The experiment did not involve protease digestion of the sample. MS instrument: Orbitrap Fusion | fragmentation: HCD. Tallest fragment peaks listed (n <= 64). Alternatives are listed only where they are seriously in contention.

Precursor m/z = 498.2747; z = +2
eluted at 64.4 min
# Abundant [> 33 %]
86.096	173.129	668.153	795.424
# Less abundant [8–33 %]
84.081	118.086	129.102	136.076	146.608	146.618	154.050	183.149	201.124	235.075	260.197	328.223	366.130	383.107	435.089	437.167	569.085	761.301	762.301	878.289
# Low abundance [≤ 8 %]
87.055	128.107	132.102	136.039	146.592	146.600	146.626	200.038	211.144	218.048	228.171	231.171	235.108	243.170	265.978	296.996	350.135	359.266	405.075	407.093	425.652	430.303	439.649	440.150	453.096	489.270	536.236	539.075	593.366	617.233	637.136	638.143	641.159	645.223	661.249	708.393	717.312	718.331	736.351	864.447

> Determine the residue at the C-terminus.
L/I (leucine or isoleucine).

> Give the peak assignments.
173.129: a2 | 795.424: y7 | 86.096: L/I immonium | 201.124: b2 | 136.076: Y immonium | 260.197: y2 | 437.167: internal SDYA | 366.130: internal SDY | 84.081: K-NH3 immonium | 736.351: b7 | 489.270: parent-H2O++ | 132.102: y1 | 593.366: y5 | 359.266: y3 | 430.303: y4 | 864.447: b8 | 708.393: y6 | 243.170: y2-NH3 | 350.135: internal DYA

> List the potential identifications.
SISDYAVKI
Confidence: 99%